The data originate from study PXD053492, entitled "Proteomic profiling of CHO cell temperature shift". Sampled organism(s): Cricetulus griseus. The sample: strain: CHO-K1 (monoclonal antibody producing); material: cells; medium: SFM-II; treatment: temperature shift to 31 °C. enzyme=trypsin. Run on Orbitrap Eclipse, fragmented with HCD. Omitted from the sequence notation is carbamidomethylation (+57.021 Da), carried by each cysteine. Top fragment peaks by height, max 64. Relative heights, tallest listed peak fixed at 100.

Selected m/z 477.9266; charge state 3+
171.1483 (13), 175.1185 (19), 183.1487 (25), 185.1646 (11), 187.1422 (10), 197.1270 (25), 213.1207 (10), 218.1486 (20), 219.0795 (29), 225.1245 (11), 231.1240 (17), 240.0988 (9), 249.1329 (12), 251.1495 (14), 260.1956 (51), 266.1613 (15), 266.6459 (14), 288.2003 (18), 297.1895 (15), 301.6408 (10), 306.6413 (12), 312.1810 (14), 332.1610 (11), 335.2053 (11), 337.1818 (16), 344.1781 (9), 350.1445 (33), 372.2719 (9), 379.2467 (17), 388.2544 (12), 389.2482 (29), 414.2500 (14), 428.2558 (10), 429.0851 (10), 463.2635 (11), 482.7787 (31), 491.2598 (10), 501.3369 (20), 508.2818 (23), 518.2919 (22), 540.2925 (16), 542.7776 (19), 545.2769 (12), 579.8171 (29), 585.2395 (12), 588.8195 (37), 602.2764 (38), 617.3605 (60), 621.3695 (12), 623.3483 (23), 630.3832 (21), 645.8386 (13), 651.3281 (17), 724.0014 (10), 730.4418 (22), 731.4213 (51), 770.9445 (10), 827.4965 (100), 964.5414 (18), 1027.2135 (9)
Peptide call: SKEQEVTELLQK (90%)
Elemental formula: C61H106N16O23
Monoisotopic mass: 1430.7617 Da
Share of listed intensity explained: 13%
Cleavages seen: 5 of 11
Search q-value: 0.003
Assignments:
171.1483 13 n/a
175.1185 19 n/a
183.1487 25 n/a
185.1646 11 n/a
187.1422 10 n/a
197.1270 25 n/a
213.1207 10 n/a
218.1486 20 n/a
219.0795 29 n/a
225.1245 11 n/a
231.1240 17 n/a
240.0988 9 n/a
249.1329 12 n/a
251.1495 14 n/a
260.1956 51 n/a
266.1613 15 n/a
266.6459 14 n/a
288.2003 18 n/a
297.1895 15 n/a
301.6408 10 b5(2+)
306.6413 12 n/a
312.1810 14 n/a
332.1610 11 n/a
335.2053 11 n/a
337.1818 16 n/a
344.1781 9 n/a
350.1445 33 n/a
372.2719 9 n/a
379.2467 17 n/a
388.2544 12 y3
389.2482 29 n/a
414.2500 14 n/a
428.2558 10 n/a
429.0851 10 n/a
463.2635 11 n/a
482.7787 31 n/a
491.2598 10 n/a
501.3369 20 y4
508.2818 23 n/a
518.2919 22 n/a
540.2925 16 n/a
542.7776 19 n/a
545.2769 12 n/a
579.8171 29 n/a
585.2395 12 n/a
588.8195 37 n/a
602.2764 38 b5
617.3605 60 n/a
621.3695 12 n/a
623.3483 23 n/a
630.3832 21 y5
645.8386 13 n/a
651.3281 17 n/a
724.0014 10 n/a
730.4418 22 n/a
731.4213 51 y6
770.9445 10 n/a
827.4965 100 n/a
964.5414 18 n/a
1027.2135 9 n/a
Likely co-fragmented peptide: KHLEINPDHPIVETLR [z=4] - 175.1185 (y1), 266.1613 (b2), 288.2003 (y2), 379.2467 (b3), 389.2482 (y3), 508.2818 (b4), 518.2919 (y4), 617.3605 (y5), 621.3695 (b5), 730.4418 (y6), 827.4965 (y7)